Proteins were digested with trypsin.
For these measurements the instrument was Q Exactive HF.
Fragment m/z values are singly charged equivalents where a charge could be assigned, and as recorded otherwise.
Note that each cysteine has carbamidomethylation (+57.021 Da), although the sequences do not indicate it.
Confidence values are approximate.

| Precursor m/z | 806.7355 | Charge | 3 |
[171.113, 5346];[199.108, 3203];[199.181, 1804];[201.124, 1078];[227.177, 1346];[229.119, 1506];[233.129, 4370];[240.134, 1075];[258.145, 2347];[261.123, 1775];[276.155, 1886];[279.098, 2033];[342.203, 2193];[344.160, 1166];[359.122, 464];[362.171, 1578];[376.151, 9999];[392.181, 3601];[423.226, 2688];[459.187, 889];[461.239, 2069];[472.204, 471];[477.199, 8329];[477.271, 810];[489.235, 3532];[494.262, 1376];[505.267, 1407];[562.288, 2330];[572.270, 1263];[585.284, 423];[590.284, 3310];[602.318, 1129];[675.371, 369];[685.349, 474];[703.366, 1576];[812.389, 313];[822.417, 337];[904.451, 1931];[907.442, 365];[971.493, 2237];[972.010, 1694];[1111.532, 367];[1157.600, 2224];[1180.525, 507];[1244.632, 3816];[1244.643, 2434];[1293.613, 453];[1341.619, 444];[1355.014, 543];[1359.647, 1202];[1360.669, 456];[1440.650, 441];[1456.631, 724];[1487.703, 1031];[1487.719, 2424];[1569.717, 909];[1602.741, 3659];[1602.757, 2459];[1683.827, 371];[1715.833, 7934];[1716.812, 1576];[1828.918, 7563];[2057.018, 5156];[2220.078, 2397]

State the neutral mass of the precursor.
By the relation M = (m/z − 1.00728) × 3, M is 2417.185 Da.

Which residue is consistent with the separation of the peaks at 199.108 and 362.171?
Gap 163.063: tyrosine (Y), residue mass 163.063.

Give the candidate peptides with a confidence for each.
TPYDIIIDQDSPRPGQQAFEK - 0.99

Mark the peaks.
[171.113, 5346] a2+;[199.108, 3203] b2+;[199.181, 1804] internal II-CO;[201.124, 1078] internal DI-CO;[227.177, 1346] internal II;[229.119, 1506] internal DI;[233.129, 4370] internal PY-CO;[240.134, 1075] none;[258.145, 2347] y2-H2O+;[261.123, 1775] internal PY;[276.155, 1886] y2+;[279.098, 2033] internal YD;[342.203, 2193] internal DII;[344.160, 1166] b3-H2O+;[359.122, 464] internal DQD;[362.171, 1578] b3+;[376.151, 9999] internal PYD;[392.181, 3601] internal YDI;[423.226, 2688] y3+;[459.187, 889] b4-H2O+;[461.239, 2069] none;[472.204, 471] internal IDQD;[477.199, 8329] b4+;[477.271, 810] none;[489.235, 3532] internal PYDI;[494.262, 1376] y4+;[505.267, 1407] internal YDII;[562.288, 2330] a5+;[572.270, 1263] b5-H2O+;[585.284, 423] none;[590.284, 3310] b5+;[602.318, 1129] internal PYDII;[675.371, 369] a6+;[685.349, 474] b6-H2O+;[703.366, 1576] b6+;[812.389, 313] none;[822.417, 337] none;[904.451, 1931] y8+;[907.442, 365] none;[971.493, 2237] y17++;[972.010, 1694] none;[1111.532, 367] none;[1157.600, 2224] y10+;[1180.525, 507] none;[1244.632, 3816] none;[1244.643, 2434] y11+;[1293.613, 453] none;[1341.619, 444] b12-NH3+;[1355.014, 543] none;[1359.647, 1202] y12+;[1360.669, 456] none;[1440.650, 441] none;[1456.631, 724] none;[1487.703, 1031] none;[1487.719, 2424] y13+;[1569.717, 909] none;[1602.741, 3659] none;[1602.757, 2459] y14+;[1683.827, 371] none;[1715.833, 7934] y15+;[1716.812, 1576] none;[1828.918, 7563] y16+;[2057.018, 5156] y18+;[2220.078, 2397] y19+